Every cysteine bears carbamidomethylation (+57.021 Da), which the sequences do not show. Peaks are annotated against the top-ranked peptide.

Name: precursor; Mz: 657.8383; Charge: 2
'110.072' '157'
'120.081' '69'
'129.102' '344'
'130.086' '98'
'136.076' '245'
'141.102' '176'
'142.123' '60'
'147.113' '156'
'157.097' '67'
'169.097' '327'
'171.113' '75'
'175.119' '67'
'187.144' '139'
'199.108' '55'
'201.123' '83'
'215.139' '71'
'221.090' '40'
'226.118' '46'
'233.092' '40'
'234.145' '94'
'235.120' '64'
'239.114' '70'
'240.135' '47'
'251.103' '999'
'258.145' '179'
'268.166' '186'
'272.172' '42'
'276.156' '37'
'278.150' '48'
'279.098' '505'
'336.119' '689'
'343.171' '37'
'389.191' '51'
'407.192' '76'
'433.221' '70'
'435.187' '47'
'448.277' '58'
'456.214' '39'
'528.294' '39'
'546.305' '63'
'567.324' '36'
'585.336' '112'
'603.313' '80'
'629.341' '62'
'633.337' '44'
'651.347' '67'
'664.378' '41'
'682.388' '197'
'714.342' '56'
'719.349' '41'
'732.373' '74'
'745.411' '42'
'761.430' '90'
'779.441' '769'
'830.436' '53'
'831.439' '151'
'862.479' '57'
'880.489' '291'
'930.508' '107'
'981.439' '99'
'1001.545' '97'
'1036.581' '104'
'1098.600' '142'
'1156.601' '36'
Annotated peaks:
y1 +K	147.11
y2 +S	234.15
y4 +TI	448.28
y5 +H	585.34
y6 +P	682.39
y7 +P	779.44
y8 +T	880.49
y10 +GV	1036.58
b2 +DY	279.10
b3 +G	336.12
b4 +V	435.19
y1-H2O	129.10
y1-NH3	130.09
y5-H2O	567.32
y6-H2O	664.38
y7-H2O	761.43
y8-H2O	862.48
a2	251.10
a4	407.19
int. GV	157.10
int. TP-CO	171.11
int. TI-CO	187.14
int. TP	199.11
int. VT	201.12
int. TI	215.14
int. YG	221.09
int. PH	235.12
int. HT	239.11
int. GVT-H2O	240.14
int. GVT	258.15
int. TPPH	433.22
int. PPHTI	546.31
int. PPHTIS	633.34
H immonium	110.07
Y immonium	136.08
Shortlist:
1) DYGVTPPHTISK (prob. 0.99)
PTMs: none
Precursor mass error: +0.4 ppm
Bonds covered: 9 of 11
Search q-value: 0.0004
Stretches of unproven order: D1-Y2, T9-I10

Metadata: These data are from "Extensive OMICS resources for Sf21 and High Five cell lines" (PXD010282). The study's record names Spodoptera frugiperda and Trichoplusia ni. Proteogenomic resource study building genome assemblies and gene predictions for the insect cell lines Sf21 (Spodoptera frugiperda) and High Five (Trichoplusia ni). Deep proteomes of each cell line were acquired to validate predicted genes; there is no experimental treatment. Sample details: strain: Sf21; material: cells; extract: tryptic peptides, high pH reversed-phase prefractionated; method: MaxQuant Andromeda peak list, HCD FTMS. Peptides were produced with trypsin as the protease. Charge deconvolution was applied to those fragments whose charge was readable.